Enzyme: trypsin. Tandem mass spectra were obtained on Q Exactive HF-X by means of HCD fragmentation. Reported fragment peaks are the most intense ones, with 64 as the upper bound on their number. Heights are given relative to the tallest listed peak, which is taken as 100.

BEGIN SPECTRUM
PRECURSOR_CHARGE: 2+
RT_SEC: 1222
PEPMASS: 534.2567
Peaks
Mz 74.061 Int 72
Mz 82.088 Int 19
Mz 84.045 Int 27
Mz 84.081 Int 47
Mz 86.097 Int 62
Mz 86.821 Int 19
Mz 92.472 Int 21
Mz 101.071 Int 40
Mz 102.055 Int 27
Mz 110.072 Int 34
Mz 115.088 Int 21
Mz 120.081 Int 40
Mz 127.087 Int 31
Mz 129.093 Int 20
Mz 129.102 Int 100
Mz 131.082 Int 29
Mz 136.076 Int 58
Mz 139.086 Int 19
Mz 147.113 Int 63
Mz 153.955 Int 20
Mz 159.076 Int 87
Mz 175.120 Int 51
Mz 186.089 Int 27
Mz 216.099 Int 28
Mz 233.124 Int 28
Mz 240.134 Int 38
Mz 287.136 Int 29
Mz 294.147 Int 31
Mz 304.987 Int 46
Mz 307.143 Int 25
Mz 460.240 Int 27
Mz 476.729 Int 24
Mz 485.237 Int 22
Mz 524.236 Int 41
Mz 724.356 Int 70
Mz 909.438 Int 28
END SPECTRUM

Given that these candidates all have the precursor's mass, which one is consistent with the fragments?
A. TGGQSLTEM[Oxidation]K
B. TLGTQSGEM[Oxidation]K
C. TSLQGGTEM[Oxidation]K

Answer: A, TGGQSLTEM[Oxidation]K.

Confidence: 99%
Ion assignments: 129.102 is y1-H2O | 159.076 is b2 | 74.061 is a1 | 724.356 is y6 | 147.113 is y1 | 86.097 is imm(L/I) | 84.081 is imm(K-NH3) | 524.236 is y4 | 101.071 is imm(Q) | 294.147 is y2 | 131.082 is a2 | 909.438 is y8 | 216.099 is b3 | 84.045 is imm(E-H2O) | 460.240 is y4-CH4SO | 102.055 is imm(E)